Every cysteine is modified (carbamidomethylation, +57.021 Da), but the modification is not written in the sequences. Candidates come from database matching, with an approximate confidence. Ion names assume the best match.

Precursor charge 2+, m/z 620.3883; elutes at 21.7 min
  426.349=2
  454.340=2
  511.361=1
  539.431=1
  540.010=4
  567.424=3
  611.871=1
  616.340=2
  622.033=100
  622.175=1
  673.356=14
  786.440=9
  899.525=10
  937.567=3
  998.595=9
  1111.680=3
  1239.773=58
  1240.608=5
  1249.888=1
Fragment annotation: y6 (616.340); y7 (673.356); y8 (786.440); y9 (899.525); y10 (998.595); y11 (1111.680); b4 (454.340); b5 (567.424); a4 (426.349); a5 (539.431); parent (1239.773)
Candidates:
* KLVIIGPTDVGK, 99%
Molecular formula: C57H102N14O16; Calculated monoisotopic mass: 1238.7598 Da; Intensity explained: 49%; Bond coverage: 6 of 11; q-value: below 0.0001; Precursor neutral mass: 1238.762 Da; Order taken from the database: P7-K12

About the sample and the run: Origin (species): Phytophthora nicotianae. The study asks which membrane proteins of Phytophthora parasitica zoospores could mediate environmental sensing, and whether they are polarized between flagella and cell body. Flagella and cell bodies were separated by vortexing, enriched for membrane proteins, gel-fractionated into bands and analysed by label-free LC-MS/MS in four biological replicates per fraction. Conditions of this sample: material: zoospore flagella membrane fraction; time: zoospore stage; medium: V8 liquid medium, then 2% water agar for 7 days, zoospores released in water; extract: membrane-enriched (Mem-PER), SDS-PAGE gel band in-gel tryptic digest. Proteins were cut into peptides with trypsin. For these measurements the instrument was timsTOF Pro.